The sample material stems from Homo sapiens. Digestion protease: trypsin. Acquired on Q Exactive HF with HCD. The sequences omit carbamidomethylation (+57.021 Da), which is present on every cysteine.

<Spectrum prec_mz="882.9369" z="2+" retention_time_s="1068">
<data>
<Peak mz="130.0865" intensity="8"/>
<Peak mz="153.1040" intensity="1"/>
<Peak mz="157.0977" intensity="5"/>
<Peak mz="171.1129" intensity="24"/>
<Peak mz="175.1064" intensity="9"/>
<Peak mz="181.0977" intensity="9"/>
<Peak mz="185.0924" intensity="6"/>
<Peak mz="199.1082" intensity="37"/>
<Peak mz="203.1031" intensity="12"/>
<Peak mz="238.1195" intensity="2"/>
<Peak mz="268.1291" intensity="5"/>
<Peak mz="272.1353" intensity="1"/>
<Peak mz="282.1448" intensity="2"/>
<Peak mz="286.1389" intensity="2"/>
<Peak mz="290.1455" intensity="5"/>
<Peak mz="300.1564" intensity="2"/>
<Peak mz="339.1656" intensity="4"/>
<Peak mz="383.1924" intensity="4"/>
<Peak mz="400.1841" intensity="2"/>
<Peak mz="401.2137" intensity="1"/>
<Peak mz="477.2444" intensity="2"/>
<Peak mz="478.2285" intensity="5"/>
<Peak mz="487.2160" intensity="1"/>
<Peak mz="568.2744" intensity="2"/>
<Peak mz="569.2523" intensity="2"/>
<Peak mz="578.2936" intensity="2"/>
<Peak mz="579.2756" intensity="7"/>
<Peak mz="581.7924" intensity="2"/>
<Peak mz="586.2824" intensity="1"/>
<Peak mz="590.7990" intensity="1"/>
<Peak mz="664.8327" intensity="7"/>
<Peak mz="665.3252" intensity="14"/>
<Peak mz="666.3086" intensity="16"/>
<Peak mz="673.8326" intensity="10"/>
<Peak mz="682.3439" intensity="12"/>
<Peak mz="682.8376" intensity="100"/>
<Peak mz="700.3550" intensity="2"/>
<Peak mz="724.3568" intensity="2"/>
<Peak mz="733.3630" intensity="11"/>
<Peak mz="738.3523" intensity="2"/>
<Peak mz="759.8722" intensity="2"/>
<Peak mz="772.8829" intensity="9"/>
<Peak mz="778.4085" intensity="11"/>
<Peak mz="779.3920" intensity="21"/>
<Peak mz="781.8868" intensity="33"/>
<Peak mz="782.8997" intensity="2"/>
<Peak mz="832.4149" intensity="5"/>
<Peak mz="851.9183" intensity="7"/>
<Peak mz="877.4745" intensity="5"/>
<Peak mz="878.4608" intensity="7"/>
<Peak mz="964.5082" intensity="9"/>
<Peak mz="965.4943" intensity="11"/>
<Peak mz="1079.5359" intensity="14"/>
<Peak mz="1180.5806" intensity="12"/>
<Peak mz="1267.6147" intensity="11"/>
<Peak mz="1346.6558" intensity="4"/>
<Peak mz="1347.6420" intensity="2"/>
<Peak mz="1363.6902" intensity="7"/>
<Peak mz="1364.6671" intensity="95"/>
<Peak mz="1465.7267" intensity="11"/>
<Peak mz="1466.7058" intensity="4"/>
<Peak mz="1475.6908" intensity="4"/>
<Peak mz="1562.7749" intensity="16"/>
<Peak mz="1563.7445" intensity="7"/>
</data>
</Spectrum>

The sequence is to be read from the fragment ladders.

The precursor appears at m/z 882.9369 with charge 2+; its neutral mass is 1763.859 Da.

y ions, from the C-terminus, starting at water plus a proton (19.018):
y2 290.1455: +271.1277 = a mass that would fit D + R
y4 478.2285: +188.0830 = a mass that would fit S + T
y5 579.2756: +101.0471 = T
y6 666.3086: +87.0330 = S
y7 779.3920: +113.0834 = L/I
y8 878.4608: +99.0688 = V
y9 965.4943: +87.0335 = S
y10 1079.5359: +114.0416 = N
y11 1180.5806: +101.0447 = T
y12 1267.6147: +87.0341 = S
y13 1364.6671: +97.0524 = P
y14 1465.7267: +101.0596 = T
y15 1562.7749: +97.0482 = P
Taking the last y ion from MH+ leaves 202.09 = a mass that would fit A + M, or T + T

The b-ion series, read from the N-terminus, with a start of 1.007 (one proton):
b2 203.1031: +202.0958 = a mass that would fit A + M, or T + T
b3 300.1564: +97.0533 = P

Reading, N- to C-terminus: <gap 202.0958>PTPSTNSVLST<gap 188.0830><gap 271.1277> (unresolved stretches are given as masses). Leu and Ile weigh the same, so both are written L.

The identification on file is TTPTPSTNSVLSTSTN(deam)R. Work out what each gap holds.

- TT: calculated 202.095, observed 202.0958
- ST: calculated 188.080, observed 188.0830
- N(deam)R: calculated 271.128, observed 271.1277
Calculated mass 1763.854 Da; observed 1763.859 Da.

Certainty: strong
Assignments:
- 171.1129: TP-28 internal
- 175.1064: a_2
- 181.0977: TP-18 internal
- 185.0924: b_2-18
- 199.1082: TP internal
- 203.1031: b_2
- 268.1291: TPS-18 internal
- 272.1353: y_2-18
- 282.1448: b_3-18
- 286.1389: TPS internal
- 290.1455: y_2
- 300.1564: b_3
- 383.1924: b_4-18
- 400.1841: PSTN internal
- 478.2285: y_4
- 487.2160: PSTNS internal
- 579.2756: y_5
- 581.7924: y_11-18^2
- 586.2824: PSTNSV internal
- 590.7990: y_11^2
- 666.3086: y_6
- 673.8326: y_13-18^2
- 682.8376: y_13^2
- 724.3568: y_14-18^2
- 733.3630: y_14^2
- 772.8829: y_15-18^2
- 779.3920: y_7
- 781.8868: y_15^2
- 832.4149: y_16^2
- 878.4608: y_8
- 965.4943: y_9
- 1079.5359: y_10
- 1180.5806: y_11
- 1267.6147: y_12
- 1346.6558: y_13-18
- 1347.6420: y_13-17
- 1364.6671: y_13
- 1465.7267: y_14
- 1562.7749: y_15